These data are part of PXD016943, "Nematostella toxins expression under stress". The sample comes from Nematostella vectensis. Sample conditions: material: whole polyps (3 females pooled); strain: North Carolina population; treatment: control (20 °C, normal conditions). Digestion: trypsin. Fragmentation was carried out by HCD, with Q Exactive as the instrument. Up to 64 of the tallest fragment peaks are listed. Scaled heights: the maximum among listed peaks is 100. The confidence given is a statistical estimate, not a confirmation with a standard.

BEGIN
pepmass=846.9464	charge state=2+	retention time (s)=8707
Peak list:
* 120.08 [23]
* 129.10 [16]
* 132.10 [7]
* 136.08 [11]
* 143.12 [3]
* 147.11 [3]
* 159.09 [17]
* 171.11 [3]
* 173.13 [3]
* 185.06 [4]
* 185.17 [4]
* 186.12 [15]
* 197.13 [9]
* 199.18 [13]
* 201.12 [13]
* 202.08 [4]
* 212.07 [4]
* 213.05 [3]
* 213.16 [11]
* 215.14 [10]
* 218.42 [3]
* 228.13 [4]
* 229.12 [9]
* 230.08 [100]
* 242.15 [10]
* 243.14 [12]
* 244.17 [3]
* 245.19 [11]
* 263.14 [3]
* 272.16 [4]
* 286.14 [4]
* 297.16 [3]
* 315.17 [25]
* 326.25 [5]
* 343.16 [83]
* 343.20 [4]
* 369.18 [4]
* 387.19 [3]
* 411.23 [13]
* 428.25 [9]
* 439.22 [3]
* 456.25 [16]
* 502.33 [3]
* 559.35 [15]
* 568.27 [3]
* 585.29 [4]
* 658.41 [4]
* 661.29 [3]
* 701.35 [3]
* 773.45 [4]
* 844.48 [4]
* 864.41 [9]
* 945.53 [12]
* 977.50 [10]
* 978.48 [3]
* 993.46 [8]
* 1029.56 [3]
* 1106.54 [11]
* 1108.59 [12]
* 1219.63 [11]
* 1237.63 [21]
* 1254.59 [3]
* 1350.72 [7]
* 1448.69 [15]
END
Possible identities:
1. DNLIEYTADVGKELL (secure, 99%)
PTMs: none
Formula: C75H121N17O27
Bond coverage: 12 of 14
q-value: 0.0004
Protein match: (S)-3-amino-2-methylpropionate transaminase (NEMVEDRAFT_v1g227385, A7SPT6)
Organism: Nematostella vectensis
Termini: one end was not made by the enzyme
Peaks accounted for: 132.10 = y1+, 245.19 = y2+, 502.33 = y4+, 559.35 = y5+, 658.41 = y6+, 773.45 = y7+, 844.48 = y8+, 945.53 = y9+, 1108.59 = y10+, 1237.63 = y11+, 1350.72 = y12+, 230.08 = b2+, 343.16 = b3+, 456.25 = b4+, 585.29 = b5+, 1448.69 = b13+, 1219.63 = y11-H2O+, 212.07 = b2-H2O+, 213.05 = b2-NH3+, 439.22 = b4-NH3+, 568.27 = b5-NH3+, 202.08 = a2+, 315.17 = a3+, 428.25 = a4+, 186.12 = GK internal, 215.14 = IE-CO internal, 228.13 = NL internal, 243.14 = IE internal, 286.14 = ADV internal, 387.19 = TADV internal, 136.08 = Imm-Y